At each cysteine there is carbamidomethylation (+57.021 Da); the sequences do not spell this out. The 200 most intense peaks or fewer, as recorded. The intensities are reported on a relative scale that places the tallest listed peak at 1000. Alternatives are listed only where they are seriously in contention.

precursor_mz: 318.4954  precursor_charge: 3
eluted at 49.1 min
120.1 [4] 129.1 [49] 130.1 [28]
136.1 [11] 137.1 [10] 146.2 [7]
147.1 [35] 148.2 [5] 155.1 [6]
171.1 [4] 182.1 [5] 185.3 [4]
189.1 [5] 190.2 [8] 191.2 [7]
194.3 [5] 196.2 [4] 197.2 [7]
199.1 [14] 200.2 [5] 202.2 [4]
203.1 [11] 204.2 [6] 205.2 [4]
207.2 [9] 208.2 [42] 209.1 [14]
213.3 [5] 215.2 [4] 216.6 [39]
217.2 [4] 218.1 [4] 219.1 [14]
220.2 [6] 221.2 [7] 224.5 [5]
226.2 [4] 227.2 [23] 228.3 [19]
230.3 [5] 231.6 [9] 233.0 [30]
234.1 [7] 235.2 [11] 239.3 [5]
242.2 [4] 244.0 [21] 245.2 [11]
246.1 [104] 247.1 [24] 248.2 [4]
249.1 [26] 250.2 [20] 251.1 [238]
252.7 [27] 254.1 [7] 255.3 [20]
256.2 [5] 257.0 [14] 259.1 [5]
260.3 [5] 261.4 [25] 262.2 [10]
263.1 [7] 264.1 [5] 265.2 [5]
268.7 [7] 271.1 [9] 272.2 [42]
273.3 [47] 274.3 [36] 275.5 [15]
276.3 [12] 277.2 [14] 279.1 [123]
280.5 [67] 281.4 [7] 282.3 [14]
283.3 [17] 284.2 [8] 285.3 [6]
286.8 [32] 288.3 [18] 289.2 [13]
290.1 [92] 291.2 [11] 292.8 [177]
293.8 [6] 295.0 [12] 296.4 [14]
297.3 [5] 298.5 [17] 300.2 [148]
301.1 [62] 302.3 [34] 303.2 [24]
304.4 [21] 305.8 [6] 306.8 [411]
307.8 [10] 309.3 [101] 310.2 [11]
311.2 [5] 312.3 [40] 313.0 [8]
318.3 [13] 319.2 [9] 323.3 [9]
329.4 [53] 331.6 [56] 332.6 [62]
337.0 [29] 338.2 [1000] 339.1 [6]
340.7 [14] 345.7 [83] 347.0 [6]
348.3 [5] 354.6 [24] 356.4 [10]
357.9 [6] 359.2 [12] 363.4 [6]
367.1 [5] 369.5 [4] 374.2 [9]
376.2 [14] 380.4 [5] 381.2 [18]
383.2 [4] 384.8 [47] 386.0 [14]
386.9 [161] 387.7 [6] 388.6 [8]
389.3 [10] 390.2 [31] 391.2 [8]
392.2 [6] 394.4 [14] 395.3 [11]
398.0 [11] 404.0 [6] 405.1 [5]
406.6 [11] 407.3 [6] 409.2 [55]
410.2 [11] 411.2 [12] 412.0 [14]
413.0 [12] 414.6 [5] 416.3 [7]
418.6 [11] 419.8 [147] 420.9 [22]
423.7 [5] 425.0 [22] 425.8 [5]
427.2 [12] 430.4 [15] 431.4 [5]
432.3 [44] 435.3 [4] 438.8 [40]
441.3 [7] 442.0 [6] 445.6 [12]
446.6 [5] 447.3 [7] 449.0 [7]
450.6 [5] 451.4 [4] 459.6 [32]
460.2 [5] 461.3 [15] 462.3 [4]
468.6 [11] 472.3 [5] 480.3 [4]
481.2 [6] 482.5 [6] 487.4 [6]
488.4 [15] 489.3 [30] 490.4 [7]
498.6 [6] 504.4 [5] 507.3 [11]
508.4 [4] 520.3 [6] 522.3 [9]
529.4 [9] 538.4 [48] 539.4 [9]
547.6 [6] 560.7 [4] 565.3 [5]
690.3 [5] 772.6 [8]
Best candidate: DYDKWVK (99%)
Elemental formula: C45H64N10O13; Theoretical neutral mass: 952.4654 Da; Precursor error: -1.1 ppm; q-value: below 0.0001; From protein: Probable quinol oxidase subunit 2 (qoxA, Q99V36); Location: 221-227; Organism: Staphylococcus aureus; Neutral mass: 952.464 Da; Residues whose order the peaks leave open: D3-K4
Matched peaks:
338.2	y5^2
251.1	a2
419.8	y6^2
279.1	b2
246.1	y2
345.7	b5-H2O^2
129.1	y1-H2O
432.3	y3
147.1	y1

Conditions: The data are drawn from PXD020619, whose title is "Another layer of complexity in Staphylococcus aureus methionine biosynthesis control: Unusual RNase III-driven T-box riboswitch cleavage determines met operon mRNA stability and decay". The analysed material came from Staphylococcus aureus subsp. aureus str. Newman. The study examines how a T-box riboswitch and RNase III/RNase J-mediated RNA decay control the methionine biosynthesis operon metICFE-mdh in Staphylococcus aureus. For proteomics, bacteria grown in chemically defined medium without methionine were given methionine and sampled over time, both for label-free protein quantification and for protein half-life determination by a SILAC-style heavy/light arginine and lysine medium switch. The proteins were cleaved with trypsin. Fragmentation was carried out by CID. Fragment m/z values are accurate only to about 0.5.